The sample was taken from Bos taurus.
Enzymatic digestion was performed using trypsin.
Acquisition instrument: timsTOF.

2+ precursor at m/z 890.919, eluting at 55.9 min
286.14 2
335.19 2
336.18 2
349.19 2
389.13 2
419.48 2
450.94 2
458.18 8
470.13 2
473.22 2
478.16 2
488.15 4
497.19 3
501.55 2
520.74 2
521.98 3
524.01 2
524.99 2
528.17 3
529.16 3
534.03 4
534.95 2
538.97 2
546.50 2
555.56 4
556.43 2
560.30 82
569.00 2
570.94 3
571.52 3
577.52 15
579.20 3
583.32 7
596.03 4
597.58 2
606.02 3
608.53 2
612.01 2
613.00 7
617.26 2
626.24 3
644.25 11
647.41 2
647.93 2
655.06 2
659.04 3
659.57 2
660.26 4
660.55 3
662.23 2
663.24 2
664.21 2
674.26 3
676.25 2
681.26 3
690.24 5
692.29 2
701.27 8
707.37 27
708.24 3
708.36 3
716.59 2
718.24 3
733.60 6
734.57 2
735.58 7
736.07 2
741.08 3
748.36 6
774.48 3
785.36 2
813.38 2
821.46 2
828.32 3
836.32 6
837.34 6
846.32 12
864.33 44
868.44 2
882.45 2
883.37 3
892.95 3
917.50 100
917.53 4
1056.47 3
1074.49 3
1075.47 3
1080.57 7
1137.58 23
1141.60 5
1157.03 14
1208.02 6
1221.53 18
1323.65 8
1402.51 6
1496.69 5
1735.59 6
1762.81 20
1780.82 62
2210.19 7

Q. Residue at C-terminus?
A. Lysine (K)

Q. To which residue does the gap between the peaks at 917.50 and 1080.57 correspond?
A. Gap 163.07: tyrosine (Y), residue mass 163.06.

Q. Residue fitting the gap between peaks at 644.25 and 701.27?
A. Gap 57.02: glycine (G), residue mass 57.02.

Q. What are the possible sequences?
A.
1. GVEGDGEGYPLFPQSTK (very high, 99%)

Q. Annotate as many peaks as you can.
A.
335.19 → y3
560.30 → y5
707.37 → y6
917.50 → y8
1080.57 → y9
1137.58 → y10
1323.65 → y12
748.36 → y14^2
286.14 → b3
458.18 → b5
644.25 → b7
701.27 → b8
864.33 → b9
1074.49 → b11
1221.53 → b12
497.19 → b6-18
626.24 → b7-18
846.32 → b9-18
1056.47 → b11-18
1780.82 → p
583.32 → internal PLFPQ

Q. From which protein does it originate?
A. NACHT, LRR and PYD domains-containing protein 5 (NLRP5, Q647I9), residues 501 to 517.

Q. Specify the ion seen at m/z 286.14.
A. The identity of the m/z 286.14 peak is b3: the first 3 residues (GVE), charge 1+.